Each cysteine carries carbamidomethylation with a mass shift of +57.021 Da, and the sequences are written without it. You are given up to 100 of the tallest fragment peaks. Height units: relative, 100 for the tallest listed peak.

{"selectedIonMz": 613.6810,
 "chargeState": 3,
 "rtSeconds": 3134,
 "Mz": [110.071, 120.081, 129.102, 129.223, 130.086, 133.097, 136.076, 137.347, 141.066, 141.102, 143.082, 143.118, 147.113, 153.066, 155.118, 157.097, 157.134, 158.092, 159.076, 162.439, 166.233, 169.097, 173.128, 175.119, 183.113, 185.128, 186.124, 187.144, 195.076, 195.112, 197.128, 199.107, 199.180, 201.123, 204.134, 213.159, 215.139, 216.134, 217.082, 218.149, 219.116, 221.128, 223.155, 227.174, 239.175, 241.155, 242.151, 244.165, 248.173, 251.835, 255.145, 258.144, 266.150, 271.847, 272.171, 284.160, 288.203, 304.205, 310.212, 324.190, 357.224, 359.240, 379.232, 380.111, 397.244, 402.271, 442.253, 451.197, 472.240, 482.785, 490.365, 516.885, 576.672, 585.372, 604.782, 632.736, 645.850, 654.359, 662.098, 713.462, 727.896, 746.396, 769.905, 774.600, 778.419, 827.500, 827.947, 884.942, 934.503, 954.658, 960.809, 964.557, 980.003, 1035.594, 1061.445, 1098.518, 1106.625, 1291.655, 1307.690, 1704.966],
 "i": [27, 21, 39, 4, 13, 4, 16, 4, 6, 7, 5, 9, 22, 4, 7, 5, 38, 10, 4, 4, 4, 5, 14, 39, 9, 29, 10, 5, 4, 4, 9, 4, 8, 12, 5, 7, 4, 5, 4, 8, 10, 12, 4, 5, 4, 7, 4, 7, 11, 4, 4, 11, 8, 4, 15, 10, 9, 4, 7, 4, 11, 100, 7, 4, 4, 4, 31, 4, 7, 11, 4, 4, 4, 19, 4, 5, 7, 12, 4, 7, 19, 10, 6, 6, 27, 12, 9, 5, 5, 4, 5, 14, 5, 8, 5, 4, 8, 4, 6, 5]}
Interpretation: ALVTFNSAAHNKPSLIR
Confidence: 99%
Runners-up: n/a
Formula: C82H135N25O23
Theoretical neutral mass: 1838.0163 Da
Error: +2.7 ppm
Explained intensity: 34%
Backbone bonds with an ion: 12 of 16
Species: Homo sapiens
Precursor neutral mass: 1838.021 Da
Matched peaks:
175.119,y_1+
288.203,y_2+
585.372,y_5+
713.462,y_6+
827.500,y_7+
964.557,y_8+
482.785,y_8++
1035.594,y_9+
1106.625,y_10+
1307.690,y_12+
654.359,y_12++
727.896,y_13++
778.419,y_14++
827.947,y_15++
185.128,b_2+
158.092,y_1-NH3+
645.850,y_12-NH3++
769.905,y_14-NH3++
157.134,a_2+
110.071,imm(H)
120.081,imm(F)

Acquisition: The biological source of the sample is Homo sapiens. Sample details: clinical group: histologically normal; time: adult; material: spinal cord; extract: SDS-PAGE gel protein fractionation; method: gel fractionation, LTQ Orbitrap Elite; fraction: 06. Fragmentation = HCD.